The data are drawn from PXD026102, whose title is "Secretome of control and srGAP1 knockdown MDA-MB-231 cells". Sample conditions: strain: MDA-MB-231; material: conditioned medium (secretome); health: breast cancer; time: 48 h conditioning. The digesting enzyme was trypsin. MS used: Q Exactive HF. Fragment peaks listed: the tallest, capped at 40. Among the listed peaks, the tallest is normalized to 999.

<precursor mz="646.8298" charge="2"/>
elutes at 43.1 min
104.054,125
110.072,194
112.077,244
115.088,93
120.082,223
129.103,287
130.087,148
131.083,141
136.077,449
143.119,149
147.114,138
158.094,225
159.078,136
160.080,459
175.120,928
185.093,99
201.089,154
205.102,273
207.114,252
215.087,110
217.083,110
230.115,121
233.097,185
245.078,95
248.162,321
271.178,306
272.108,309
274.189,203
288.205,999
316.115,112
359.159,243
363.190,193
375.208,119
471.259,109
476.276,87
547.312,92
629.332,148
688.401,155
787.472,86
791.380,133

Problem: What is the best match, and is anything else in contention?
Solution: MTGLVDEAIDTK, probability 0.99

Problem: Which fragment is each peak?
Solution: y2 = 248.16, b3-H2O = 272.11, y1-H2O = 129.10, a2 = 205.10, y3 = 363.19, b2 = 233.10, y1-NH3 = 130.09, y1 = 147.11, y7 = 791.38, imm. M = 104.05, int(DEA) = 316.12, b2-H2O = 215.09, y5 = 547.31, y4 = 476.28

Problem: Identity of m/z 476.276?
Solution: Ion y4 is the peak at m/z 476.276: the last 4 residues (IDTK), charge 1+.

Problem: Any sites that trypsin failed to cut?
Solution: No.